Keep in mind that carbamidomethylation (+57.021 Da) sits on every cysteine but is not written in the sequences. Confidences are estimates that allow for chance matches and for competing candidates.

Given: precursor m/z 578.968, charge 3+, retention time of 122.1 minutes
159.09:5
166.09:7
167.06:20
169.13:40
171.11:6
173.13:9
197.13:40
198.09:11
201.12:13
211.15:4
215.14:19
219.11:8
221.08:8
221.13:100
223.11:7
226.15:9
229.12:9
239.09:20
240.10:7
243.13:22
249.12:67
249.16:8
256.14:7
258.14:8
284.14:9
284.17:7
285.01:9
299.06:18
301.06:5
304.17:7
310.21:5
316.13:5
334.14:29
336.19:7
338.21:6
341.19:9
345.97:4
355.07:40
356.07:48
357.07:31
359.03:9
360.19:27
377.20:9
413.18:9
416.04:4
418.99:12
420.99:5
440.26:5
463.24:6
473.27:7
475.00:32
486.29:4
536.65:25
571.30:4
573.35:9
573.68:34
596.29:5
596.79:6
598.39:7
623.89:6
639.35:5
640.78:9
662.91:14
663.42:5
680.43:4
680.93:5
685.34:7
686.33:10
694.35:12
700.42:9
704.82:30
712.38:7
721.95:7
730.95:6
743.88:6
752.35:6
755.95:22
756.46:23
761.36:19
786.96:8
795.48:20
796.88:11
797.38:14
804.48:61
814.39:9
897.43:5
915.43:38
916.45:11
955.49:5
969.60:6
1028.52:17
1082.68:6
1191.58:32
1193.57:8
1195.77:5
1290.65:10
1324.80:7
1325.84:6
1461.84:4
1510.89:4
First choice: TFVPVYITQDMVGHK, probability 99%
Mods: none; Chemical formula: C80H123N19O22S; Backbone bonds with an ion: 12 of 14; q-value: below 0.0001; Protein match: Small ribosomal subunit protein uS19 (rpsS, O66435); Protein positions: 148-162; Residues whose order the peaks leave open: T1-F2, H14-K15
Annotated peaks: 284.17 -> y2 | 341.19 -> y3 | 440.26 -> y4 | 571.30 -> y5 | 686.33 -> y6 | 814.39 -> y7 | 915.43 -> y8 | 1028.52 -> y9 | 1191.58 -> y10 | 596.29 -> y10²⁺ | 1290.65 -> y11 | 694.35 -> y12²⁺ | 463.24 -> y12³⁺ | 743.88 -> y13²⁺ | 249.12 -> b2 | 897.43 -> y8-H2O | 685.34 -> y12-H2O²⁺ | 221.13 -> a2 | 360.19 -> internal-PVY | 473.27 -> internal-PVYI | 596.79 -> y10²⁺ M+1

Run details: Origin (species): Aquifex aeolicus. Recorded for this sample: strain: VF5; material: cells; medium: SME mineral medium with thiosulfate under H2/CO2; time: late exponential phase; extract: total protein extract (5% SDS), S-Trap digestion. The enzyme used for digestion was trypsin. Mass spectrometer Q Exactive, fragmentation HCD.